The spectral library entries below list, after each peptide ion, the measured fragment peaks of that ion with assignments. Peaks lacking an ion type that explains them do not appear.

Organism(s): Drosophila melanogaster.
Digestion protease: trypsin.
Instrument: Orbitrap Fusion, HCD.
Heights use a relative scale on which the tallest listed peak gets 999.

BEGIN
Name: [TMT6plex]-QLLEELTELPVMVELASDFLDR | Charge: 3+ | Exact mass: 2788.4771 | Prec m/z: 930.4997
120.081 ... 435 [F immonium]
175.119 ... 405 [y1]
230.170 ... 356 [whole tag]
360.157 ... 324 [internal MVE]
550.298 ... 557 [y4]
713.438 ... 624 [b4]
752.356 ... 344 [y6]
823.393 ... 330 [y7]
842.483 ... 999 [b5]
936.484 ... 270 [y8]
955.565 ... 527 [b6]
1056.616 ... 378 [b7]
1065.523 ... 412 [y9]
1185.657 ... 257 [b8]
1186.658 ... 355 [b8 iso1]
1474.738 ... 239 [y13-NH3]
1491.750 ... 461 [y13]
END
Confidence in the match: confident

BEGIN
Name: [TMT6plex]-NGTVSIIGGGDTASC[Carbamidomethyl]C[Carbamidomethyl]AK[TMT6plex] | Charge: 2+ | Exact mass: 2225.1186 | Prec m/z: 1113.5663
230.170 ... 999 [whole tag]
344.213 ... 286 [b1]
376.275 ... 477 [y1]
401.235 ... 159 [b2]
447.312 ... 167 [y2]
474.287 ... 151 [a3]
502.281 ... 618 [b3]
573.355 ... 141 [a4]
583.338 ... 114 [b4-H2O]
601.352 ... 328 [b4]
607.344 ... 182 [y3]
660.387 ... 108 [a5]
670.373 ... 202 [b5-H2O]
688.382 ... 821 [b5]
767.374 ... 303 [y4]
773.471 ... 154 [a6]
783.454 ... 105 [b6-H2O]
801.466 ... 418 [b6]
854.408 ... 223 [y5]
914.551 ... 274 [b7]
925.443 ... 107 [y6]
1026.487 ... 186 [y7]
1105.064 ... 85 [precursor-NH3++]
1198.542 ... 106 [y9]
1200.636 ... 148 [b11]
1255.552 ... 100 [y10]
1283.665 ... 127 [b12-H2O]
1301.671 ... 84 [b12]
1312.583 ... 407 [y11]
1313.583 ... 486 [y11 iso1]
1425.660 ... 88 [y12]
1538.734 ... 85 [y13]
1539.750 ... 130 [y13 iso1]
END
Confidence in the match: confident

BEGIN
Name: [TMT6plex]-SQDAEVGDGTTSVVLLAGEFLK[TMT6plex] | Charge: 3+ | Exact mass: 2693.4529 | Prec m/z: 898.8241
120.081 ... 103 [F immonium]
159.076 ... 54 [internal GT]
199.180 ... 49 [internal LL-CO]
213.159 ... 64 [internal VL]
227.175 ... 46 [internal LL]
230.077 ... 48 [internal GDG]
230.170 ... 304 [whole tag]
272.124 ... 85 [internal VGD]
329.145 ... 55 [internal VGDG]
331.125 ... 58 [internal GDGT]
376.275 ... 695 [y1]
489.360 ... 373 [y2]
560.287 ... 226 [b3]
631.324 ... 202 [b4]
636.428 ... 361 [y3]
732.371 ... 68 [a5]
760.367 ... 999 [b5]
765.470 ... 180 [y4]
822.492 ... 851 [y5]
831.440 ... 52 [a6]
841.425 ... 56 [b6-H2O]
859.435 ... 773 [b6]
893.529 ... 453 [y6]
916.457 ... 227 [b7]
1006.613 ... 210 [y7]
1031.484 ... 400 [b8]
1088.505 ... 270 [b9]
1119.696 ... 110 [y8]
1171.541 ... 72 [b10-H2O]
1189.552 ... 135 [b10]
1218.765 ... 67 [y9]
1290.599 ... 56 [b11]
1359.621 ... 235 [b12-H2O]
1377.632 ... 69 [b12]
1476.701 ... 55 [b13]
END
Confidence in the match: confident

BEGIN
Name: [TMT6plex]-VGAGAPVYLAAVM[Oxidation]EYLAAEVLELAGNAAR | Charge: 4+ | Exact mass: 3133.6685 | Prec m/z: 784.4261
115.087 ... 47 [internal AA-CO]
136.076 ... 999 [Y immonium]
143.081 ... 46 [internal AA]
158.093 ... 50 [y1-NH3]
175.119 ... 214 [y1]
185.128 ... 45 [internal LA]
197.129 ... 42 [internal PV]
201.087 ... 98 [internal AE]
215.139 ... 57 [internal LE-CO]
243.108 ... 74 [internal AGN]
243.134 ... 175 [internal LE]
246.156 ... 98 [y2]
247.111 ... 61 [internal VM[Oxidation]]
249.160 ... 81 [internal YL-CO]
272.124 ... 53 [internal AAE]
277.085 ... 182 [internal M[Oxidation]E]
277.154 ... 86 [internal YL]
329.239 ... 59 [b1]
348.192 ... 77 [internal YLA]
376.153 ... 171 [internal VM[Oxidation]E]
431.236 ... 77 [y4]
440.147 ... 203 [internal M[Oxidation]EY]
447.191 ... 53 [internal AVM[Oxidation]E]
457.298 ... 45 [b3]
488.257 ... 404 [y5]
514.319 ... 180 [b4]
557.362 ... 117 [a5]
559.294 ... 538 [y6]
585.355 ... 801 [b5]
672.379 ... 441 [y7]
753.482 ... 108 [a7]
781.476 ... 919 [b7]
801.421 ... 392 [y8]
914.504 ... 293 [y9]
916.543 ... 61 [a8]
944.538 ... 572 [b8]
1013.575 ... 117 [y10]
1057.621 ... 181 [b9]
1128.665 ... 107 [b10]
1142.616 ... 65 [y11]
1199.698 ... 93 [b11]
1200.700 ... 100 [b11 iso1]
1213.653 ... 116 [y12]
1284.687 ... 81 [y13]
1298.766 ... 98 [b12]
1299.768 ... 119 [b12 iso1]
1397.770 ... 61 [y14]
END
Confidence in the match: confident

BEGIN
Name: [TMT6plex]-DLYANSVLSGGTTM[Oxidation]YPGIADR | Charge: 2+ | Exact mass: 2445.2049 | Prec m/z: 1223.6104
158.092 ... 88 [y1-NH3]
175.119 ... 709 [y1]
230.169 ... 448 [whole tag]
268.165 ... 85 [internal PGI]
345.197 ... 999 [b1]
361.182 ... 88 [y3]
430.286 ... 310 [a2]
454.229 ... 100 [internal PGIAD]
458.281 ... 612 [b2]
593.349 ... 231 [a3]
611.314 ... 174 [y6-NH3]
621.344 ... 519 [b3]
628.340 ... 295 [y6]
664.390 ... 79 [a4]
692.382 ... 350 [b4]
774.377 ... 83 [y7-NH3]
778.428 ... 117 [a5]
791.404 ... 135 [y7]
806.425 ... 395 [b5]
865.462 ... 113 [a6]
875.445 ... 126 [b6-H2O]
893.456 ... 451 [b6]
964.531 ... 162 [a7]
974.512 ... 166 [b7-H2O]
975.493 ... 80 [b7-NH3]
992.525 ... 339 [b7]
1105.607 ... 311 [b8]
1190.578 ... 251 [y12-CH4SO]
1191.610 ... 528 [precursor-CH4SO++]
1192.636 ... 100 [b9]
1277.608 ... 322 [y13-CH4SO]
1390.695 ... 337 [b12-NH3]
1407.727 ... 76 [b12]
1489.764 ... 167 [y15-CH4SO]
1576.794 ... 187 [y16-CH4SO]
1690.839 ... 175 [y17-CH4SO]
1761.873 ... 238 [y18-CH4SO]
1924.930 ... 120 [y19-CH4SO]
2038.019 ... 104 [y20-CH4SO]
END
Confidence in the match: confident

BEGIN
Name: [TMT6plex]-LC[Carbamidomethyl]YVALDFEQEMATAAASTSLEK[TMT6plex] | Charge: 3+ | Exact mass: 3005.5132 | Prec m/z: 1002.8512
120.081 ... 610 [F immonium]
155.081 ... 40 [internal AT-H2O]
173.092 ... 71 [internal AT]
212.103 ... 49 [internal AAS-H2O]
226.118 ... 41 [internal ATA-H2O]
229.118 ... 68 [internal LD]
230.113 ... 80 [internal AAS]
230.170 ... 343 [whole tag]
235.107 ... 120 [internal DF-CO]
240.098 ... 211 [internal EQ-H2O]
244.129 ... 42 [internal ATA]
258.108 ... 427 [internal EQ]
263.102 ... 68 [internal DF]
277.118 ... 149 [internal FE]
300.155 ... 147 [internal ALD]
343.254 ... 82 [b1]
376.275 ... 460 [y1]
392.145 ... 69 [internal DFE]
405.177 ... 68 [internal FEQ]
503.285 ... 99 [b2]
505.318 ... 408 [y2]
618.402 ... 212 [y3]
638.353 ... 106 [a3]
666.348 ... 302 [b3]
705.435 ... 302 [y4]
737.421 ... 78 [a4]
765.416 ... 559 [b4]
806.481 ... 244 [y5]
836.453 ... 703 [b5]
893.513 ... 388 [y6]
949.537 ... 487 [b6]
964.552 ... 262 [y7]
1035.588 ... 284 [y8]
1064.564 ... 999 [b7]
1106.627 ... 108 [y9]
1207.671 ... 108 [y10]
1211.634 ... 351 [b8]
1278.707 ... 56 [y11]
1340.675 ... 424 [b9]
1468.730 ... 58 [b10]
1469.737 ... 65 [b10 iso1]
1597.777 ... 96 [b11]
END
Confidence in the match: probable